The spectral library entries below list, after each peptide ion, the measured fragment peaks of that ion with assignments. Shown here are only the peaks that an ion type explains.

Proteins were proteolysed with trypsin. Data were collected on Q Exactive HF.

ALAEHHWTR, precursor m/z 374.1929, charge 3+
84.045 : 88 immonium E-H2O
86.097 : 999 immonium L/I
102.056 : 92 immonium E
110.072 : 440 immonium H
157.134 : 663 a2
175.119 : 225 y1
185.129 : 120 b2
239.113 : 60 int EH-CO
267.109 : 72 int EH
275.124 : 51 int HH
276.166 : 79 y2
300.156 : 126 y4++
320.135 : 63 int AEH-H2O
324.145 : 36 int HW
338.145 : 134 int AEH
368.686 : 495 y5++
424.202 : 31 y6-H2O++
433.208 : 78 y6++
459.724 : 30 y7-H2O++
462.246 : 339 y3
468.726 : 540 y7++
475.201 : 34 int AEHH
525.267 : 81 y8++
599.305 : 482 y4
736.362 : 135 y5
Conf.: almost certain

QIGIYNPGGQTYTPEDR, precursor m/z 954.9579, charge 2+
136.076 : 68 immonium Y
175.119 : 98 y1
214.155 : 154 a2
224.140 : 28 b2-H2O
225.123 : 34 b2-NH3
242.150 : 90 b2
278.114 : 49 int YN
281.161 : 59 b3-H2O
290.146 : 71 y2
299.171 : 171 b3
334.177 : 24 int GIY
340.162 : 39 int PGGQ
384.261 : 46 a4
394.246 : 72 b4-H2O
395.229 : 188 b4-NH3
412.257 : 70 b4
448.218 : 23 int GIYN
499.214 : 22 y4-NH3
516.241 : 357 y4
547.323 : 22 a5
557.311 : 36 b5-H2O
558.293 : 66 b5-NH3
575.317 : 29 b5
610.782 : 156 y11++
617.288 : 159 y5
667.801 : 20 y12++
671.353 : 62 b6-H2O
672.339 : 76 b6-NH3
689.366 : 43 b6
780.354 : 85 y6
881.402 : 109 y7
945.955 : 206 precursor-H2O++
946.452 : 290 precursor-NH3++
1009.463 : 43 y8
1066.481 : 84 y9
1123.501 : 114 y10
1202.551 : 45 y11-H2O
1220.554 : 999 y11
1317.574 : 41 y12-NH3
1334.597 : 336 y12
1497.659 : 319 y13
1610.746 : 24 y14
1667.759 : 174 y15
Conf.: almost certain